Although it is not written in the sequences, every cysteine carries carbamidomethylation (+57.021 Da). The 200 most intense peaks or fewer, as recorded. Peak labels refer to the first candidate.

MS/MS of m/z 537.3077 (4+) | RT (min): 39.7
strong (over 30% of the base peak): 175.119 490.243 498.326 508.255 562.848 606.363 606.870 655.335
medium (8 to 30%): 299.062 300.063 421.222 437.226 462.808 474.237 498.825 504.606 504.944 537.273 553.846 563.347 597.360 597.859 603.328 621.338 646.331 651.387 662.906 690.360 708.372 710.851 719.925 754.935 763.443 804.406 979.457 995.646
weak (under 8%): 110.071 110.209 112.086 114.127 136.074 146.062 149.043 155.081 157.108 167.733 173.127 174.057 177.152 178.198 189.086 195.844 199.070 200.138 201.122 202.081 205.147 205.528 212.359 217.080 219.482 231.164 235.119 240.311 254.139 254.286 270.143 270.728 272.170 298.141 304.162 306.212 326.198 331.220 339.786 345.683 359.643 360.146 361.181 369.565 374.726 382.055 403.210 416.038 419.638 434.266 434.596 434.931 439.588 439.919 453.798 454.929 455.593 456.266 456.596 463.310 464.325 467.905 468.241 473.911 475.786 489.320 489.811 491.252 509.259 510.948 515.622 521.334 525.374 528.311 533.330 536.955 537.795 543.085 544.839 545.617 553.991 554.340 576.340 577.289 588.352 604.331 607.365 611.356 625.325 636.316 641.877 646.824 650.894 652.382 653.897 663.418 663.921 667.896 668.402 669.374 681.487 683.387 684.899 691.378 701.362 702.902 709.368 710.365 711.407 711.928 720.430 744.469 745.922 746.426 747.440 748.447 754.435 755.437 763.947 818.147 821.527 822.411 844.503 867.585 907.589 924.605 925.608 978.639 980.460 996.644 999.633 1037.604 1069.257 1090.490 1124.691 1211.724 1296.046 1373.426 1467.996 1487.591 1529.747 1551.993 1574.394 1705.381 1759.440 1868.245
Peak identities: 175.119 (y1 +R) | 304.162 (y2 +E) | 361.181 (y3 +G) | 521.334 (y4 +K[Dimethyl:2H(4)]) | 681.487 (y5 +K[Dimethyl:2H(4)]) | 867.585 (y7 +SV) | 924.605 (y8 +G) | 462.808 (y8^2) | 995.646 (y9 +A) | 498.326 (y9^2) | 1124.691 (y10 +E) | 562.848 (y10^2) | 1211.724 (y11 +S) | 606.363 (y11^2) | 662.906 (y12^2 +L) | 719.925 (y13^2 +N) | 763.443 (y14^2 +S) | 205.147 (b2 +[Dimethyl:2H(4)]-TA) | 421.222 (b4 +SE) | 508.255 (b5 +S) | 621.338 (b6 +I) | 708.372 (b7 +S) | 822.411 (b8 +N) | 157.108 (y1-H2O) | 907.589 (y8-NH3) | 453.798 (y8-H2O^2) | 489.320 (y9-H2O^2) | 489.811 (y9-NH3^2) | 553.846 (y10-H2O^2) | 554.340 (y10-NH3^2) | 597.360 (y11-H2O^2) | 653.897 (y12-H2O^2) | 711.407 (y13-NH3^2) | 754.435 (y14-H2O^2) | 754.935 (y14-NH3^2) | 403.210 (b4-H2O) | 490.243 (b5-H2O) | 603.328 (b6-H2O) | 690.360 (b7-H2O) | 804.406 (b8-H2O) | 177.152 (a2) | 173.127 (int SI-CO) | 189.086 (int SE-CO) | 199.070 (int SE-H2O) | 201.122 (int SI) | 202.081 (int SN) | 217.080 (int SE) | 112.086 (immonium R-NH3) | 463.310 (y8^2 isotope) | 498.825 (y9^2 isotope) | 509.259 (b5 isotope) | 563.347 (y10^2 isotope) | 597.859 (y11-H2O^2 isotope) | 604.331 (b6-H2O isotope) | 606.870 (y11^2 isotope) | 720.430 (y13^2 isotope) | 755.437 (y14-NH3^2 isotope) | 763.947 (y14^2 isotope) | 925.608 (y8 isotope) | 996.644 (y9 isotope)
Leading candidate: [Dimethyl:2H(4)]-TASESISNLSEAGSVK[Dimethyl:2H(4)]K[Dimethyl:2H(4)]GER (90%)
Theoretical neutral mass: 2145.2030 Da; Precursor mass error: -0.6 ppm; Backbone bonds with an ion: 16 of 19; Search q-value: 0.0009; Protein match: CAP-Gly domain-containing linker protein 1 (Clip1, Q922J3); Residues whose order the peaks leave open: T1-A2, S3-E4, S14-V15

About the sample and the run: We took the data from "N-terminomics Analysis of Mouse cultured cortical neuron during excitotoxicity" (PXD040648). In terms of species, the sample is from Mus musculus. Sample details: strain: C57BL/6; material: primary cortical neurons (embryonic, 7 days in vitro); medium: neurobasal medium with B27; extract: N-terminal peptide enrichment (TAILS); fraction: fraction 2. Digest: trypsin. The fragmentation method was HCD, and the measurements were made on LTQ Orbitrap.